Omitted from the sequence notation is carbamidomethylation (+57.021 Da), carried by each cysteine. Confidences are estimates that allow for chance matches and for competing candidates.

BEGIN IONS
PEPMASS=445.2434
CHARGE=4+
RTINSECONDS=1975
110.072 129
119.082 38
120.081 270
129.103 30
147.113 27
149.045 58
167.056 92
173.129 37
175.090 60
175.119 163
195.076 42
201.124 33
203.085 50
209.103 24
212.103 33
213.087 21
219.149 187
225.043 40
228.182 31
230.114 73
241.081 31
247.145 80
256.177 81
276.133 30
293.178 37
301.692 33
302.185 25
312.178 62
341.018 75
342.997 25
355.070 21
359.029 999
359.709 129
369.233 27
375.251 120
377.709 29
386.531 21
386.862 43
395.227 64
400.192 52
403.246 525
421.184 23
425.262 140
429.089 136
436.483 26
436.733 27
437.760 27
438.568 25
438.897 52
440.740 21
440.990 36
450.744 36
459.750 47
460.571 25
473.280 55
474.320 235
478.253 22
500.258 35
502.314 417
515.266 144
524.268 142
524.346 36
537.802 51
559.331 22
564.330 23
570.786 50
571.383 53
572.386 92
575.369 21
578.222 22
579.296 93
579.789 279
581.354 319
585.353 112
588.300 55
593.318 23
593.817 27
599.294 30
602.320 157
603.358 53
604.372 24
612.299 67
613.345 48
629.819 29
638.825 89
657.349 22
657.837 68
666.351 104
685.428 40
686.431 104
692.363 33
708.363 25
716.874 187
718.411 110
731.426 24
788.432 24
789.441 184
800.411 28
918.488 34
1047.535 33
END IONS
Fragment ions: 175.12 -> y1 +R, 312.18 -> y2 +H, 425.26 -> y3 +L, 581.35 -> y5 +GV, 718.41 -> y6 +H, 359.71 -> y6(2+), 789.44 -> y7 +A, 395.23 -> y7(2+), 918.49 -> y8 +E, 459.75 -> y8(2+), 1047.54 -> y9 +E, 524.27 -> y9(2+), 588.30 -> y10(2+) +Q, 638.83 -> y11(2+) +T, 256.18 -> b2 +RV, 403.25 -> b3 +F, 502.31 -> b4 +V, 603.36 -> b5 +T, 302.19 -> b5(2+), 731.43 -> b6 +Q, 564.33 -> y5-NH3, 450.74 -> y8-H2O(2+), 515.27 -> y9-H2O(2+), 579.30 -> y10-H2O(2+), 579.79 -> y10-NH3(2+), 629.82 -> y11-H2O(2+), 585.35 -> b5-H2O, 293.18 -> b5-H2O(2+), 228.18 -> a2, 375.25 -> a3, 474.32 -> a4, 575.37 -> a5, 440.74 -> prec-H2O(4+), 440.99 -> prec-NH3(4+), 593.32 -> prec(3+), 173.13 -> int VT-CO, 201.12 -> int VT, 209.10 -> int AH, 212.10 -> int TQ-H2O, 219.15 -> int VF-CO, 230.11 -> int TQ, 247.15 -> int VF, 110.07 -> H immonium, 120.08 -> F immonium
Call: RVFVTQEEAHGVLHR
ID confidence: 99%
Modifications: none; Formula: C78H124N26O22; Monoisotopic mass: 1776.9383 Da; Explained intensity: 57%; Backbone bonds with an ion: 12 of 14; Taxon: Homo sapiens; Measured neutral mass: 1776.944 Da

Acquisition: The sample was prepared from Homo sapiens. Fragmentation: HCD.